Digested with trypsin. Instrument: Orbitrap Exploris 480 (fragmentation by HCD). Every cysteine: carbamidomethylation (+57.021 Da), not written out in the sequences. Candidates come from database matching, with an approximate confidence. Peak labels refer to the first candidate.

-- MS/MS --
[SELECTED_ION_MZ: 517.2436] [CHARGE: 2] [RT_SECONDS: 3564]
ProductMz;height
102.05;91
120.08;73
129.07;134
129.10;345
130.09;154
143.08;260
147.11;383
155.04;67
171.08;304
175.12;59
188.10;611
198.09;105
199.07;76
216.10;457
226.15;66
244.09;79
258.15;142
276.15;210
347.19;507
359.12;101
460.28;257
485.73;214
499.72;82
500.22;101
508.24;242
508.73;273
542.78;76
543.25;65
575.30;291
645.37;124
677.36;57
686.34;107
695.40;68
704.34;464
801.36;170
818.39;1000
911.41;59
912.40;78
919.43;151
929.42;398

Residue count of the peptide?
The peptide has 9 residues.

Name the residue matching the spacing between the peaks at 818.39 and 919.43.
Gap 101.04: threonine (T), residue mass 101.05.

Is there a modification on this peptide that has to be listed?
No modifications to list.

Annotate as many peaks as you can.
{"immonium E": 102.05, "y1-18": 129.10, "y1-17": 130.09, "y1": 147.11, "a2": 188.10, "b2-18": 198.09, "b2-17": 199.07, "b2": 216.10, "internal-NE": 244.09, "y2-18": 258.15, "y2": 276.15, "y3": 347.19, "internal-NED": 359.12, "y4": 460.28, "precursor-18(2+)": 508.24, "precursor-17(2+)": 508.73, "y5": 575.30, "y6-18": 686.34, "y6": 704.34, "y7-17": 801.36, "y7": 818.39, "y8": 919.43}

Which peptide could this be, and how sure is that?
#1 NTNEDIAEK [high]

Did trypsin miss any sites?
None were missed.

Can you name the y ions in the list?
y1, y2, y3, y4, y5, y6, y7 and y8.

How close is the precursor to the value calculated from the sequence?
Taking 517.2435 as the calculated m/z, the error equals +0.3 ppm.

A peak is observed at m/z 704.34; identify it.
The peak at m/z 704.34 belongs to y6, i.e. the last 6 residues (EDIAEK), charge 1+.